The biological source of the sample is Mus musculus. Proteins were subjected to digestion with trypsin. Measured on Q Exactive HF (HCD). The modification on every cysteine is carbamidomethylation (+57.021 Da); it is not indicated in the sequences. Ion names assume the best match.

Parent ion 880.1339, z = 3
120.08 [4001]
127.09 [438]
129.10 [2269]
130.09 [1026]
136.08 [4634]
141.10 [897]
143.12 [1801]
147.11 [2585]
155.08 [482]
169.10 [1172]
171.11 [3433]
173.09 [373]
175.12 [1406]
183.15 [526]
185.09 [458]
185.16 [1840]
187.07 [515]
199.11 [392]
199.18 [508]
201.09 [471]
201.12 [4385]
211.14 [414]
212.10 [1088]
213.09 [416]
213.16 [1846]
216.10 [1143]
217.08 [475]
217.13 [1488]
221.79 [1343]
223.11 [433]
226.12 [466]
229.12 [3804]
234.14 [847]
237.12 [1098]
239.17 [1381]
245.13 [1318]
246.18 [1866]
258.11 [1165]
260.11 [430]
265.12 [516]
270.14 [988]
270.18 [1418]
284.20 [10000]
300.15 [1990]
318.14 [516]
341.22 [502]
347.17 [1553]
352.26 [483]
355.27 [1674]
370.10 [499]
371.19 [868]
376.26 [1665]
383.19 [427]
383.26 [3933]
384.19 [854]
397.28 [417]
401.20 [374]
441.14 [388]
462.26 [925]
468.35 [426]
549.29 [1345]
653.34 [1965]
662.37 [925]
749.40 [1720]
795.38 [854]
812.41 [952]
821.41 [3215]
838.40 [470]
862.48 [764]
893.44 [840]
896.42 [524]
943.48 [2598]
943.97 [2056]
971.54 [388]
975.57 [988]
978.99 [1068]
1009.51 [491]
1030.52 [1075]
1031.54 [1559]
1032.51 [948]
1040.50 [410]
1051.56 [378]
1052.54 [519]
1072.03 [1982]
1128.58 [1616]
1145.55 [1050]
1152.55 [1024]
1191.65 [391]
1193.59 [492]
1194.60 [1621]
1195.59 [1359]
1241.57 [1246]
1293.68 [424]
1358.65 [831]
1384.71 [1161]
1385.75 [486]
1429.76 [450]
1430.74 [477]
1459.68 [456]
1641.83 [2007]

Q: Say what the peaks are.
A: immonium F (120.08), y1-18 (129.10), y1-17 (130.09), a2 (143.12), y1 (147.11), b2 (171.11), y2 (246.18), internal-GEA (258.11), internal-VLG (270.18), b3 (284.20), internal-LGE (300.15), a4 (355.27), internal-LGEA (371.19), b4 (383.26), y4 (462.26), y5 (549.29), y6 (662.37), y7 (749.40), y15-18^2+ (812.41), y15^2+ (821.41), y8 (862.48), y17^2+ (943.48), y9 (975.57), y18^2+ (978.99), y20^2+ (1072.03), y21^2+ (1128.58), y11 (1191.65), y13 (1429.76), y15 (1641.83)

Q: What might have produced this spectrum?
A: GLIVLGEAPFPDHTTDLLSLSSEVK [0.99]

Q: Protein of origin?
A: KAT8 regulatory NSL complex subunit 1 (Kansl1, Q80TG1), residues 478 to 502.